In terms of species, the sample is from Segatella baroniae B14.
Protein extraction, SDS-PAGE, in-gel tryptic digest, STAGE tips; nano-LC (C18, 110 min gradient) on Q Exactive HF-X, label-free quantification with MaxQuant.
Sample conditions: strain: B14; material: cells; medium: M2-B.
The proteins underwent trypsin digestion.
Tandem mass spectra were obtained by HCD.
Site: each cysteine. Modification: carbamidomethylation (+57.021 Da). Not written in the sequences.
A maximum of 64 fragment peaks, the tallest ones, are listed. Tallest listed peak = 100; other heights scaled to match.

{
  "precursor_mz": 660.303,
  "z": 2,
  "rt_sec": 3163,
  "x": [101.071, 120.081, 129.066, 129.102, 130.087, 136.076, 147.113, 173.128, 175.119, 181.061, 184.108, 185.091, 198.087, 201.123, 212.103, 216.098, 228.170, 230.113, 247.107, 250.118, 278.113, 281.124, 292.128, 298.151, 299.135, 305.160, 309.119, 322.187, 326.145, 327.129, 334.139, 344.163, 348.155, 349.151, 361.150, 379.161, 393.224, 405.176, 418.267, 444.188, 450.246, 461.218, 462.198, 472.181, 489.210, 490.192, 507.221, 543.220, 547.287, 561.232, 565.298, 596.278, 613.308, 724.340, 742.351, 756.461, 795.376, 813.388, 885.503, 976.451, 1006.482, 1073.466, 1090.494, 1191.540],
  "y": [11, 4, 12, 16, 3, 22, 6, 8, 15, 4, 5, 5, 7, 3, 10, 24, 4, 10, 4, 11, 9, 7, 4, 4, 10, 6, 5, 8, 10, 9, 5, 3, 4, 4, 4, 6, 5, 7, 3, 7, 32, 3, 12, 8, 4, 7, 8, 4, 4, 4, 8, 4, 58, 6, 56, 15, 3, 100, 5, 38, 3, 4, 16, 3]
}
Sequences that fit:
1. GATNYAEYGAFR, 99%
PTMs: none
Elemental formula: C59H82N16O19
Share of listed intensity explained: 75%
Cleavages seen: 10 of 11
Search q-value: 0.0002
Protein's organism: Segatella baroniae
Residues whose order the peaks leave open: G1-A2
Fragment matches:
813.388	y7+
613.308	y5+
742.351	y6+
976.451	y8+
450.246	y4+
216.098	int(TN)
136.076	immonium Y
1090.494	y9+
175.119	y1+
129.066	b2+
101.071	a2+
250.118	int(NY-CO)
326.145	b4-H2O+
230.113	b3+
212.103	b3-H2O+
278.113	int(NY)
327.129	b4-NH3+
322.187	y2+
507.221	b5+
490.192	b5-NH3+
198.087	int(TN-H2O)
305.160	y2-NH3+
379.161	int(TNY)
724.340	y6-H2O+
393.224	y3+
120.081	immonium F
1073.466	y9-NH3+
561.232	b6-NH3+
596.278	y10++
361.150	int(TNY-H2O)
292.128	int(YGA)
349.151	int(NYA)
489.210	b5-H2O+
795.376	y7-H2O+
1191.540	y10+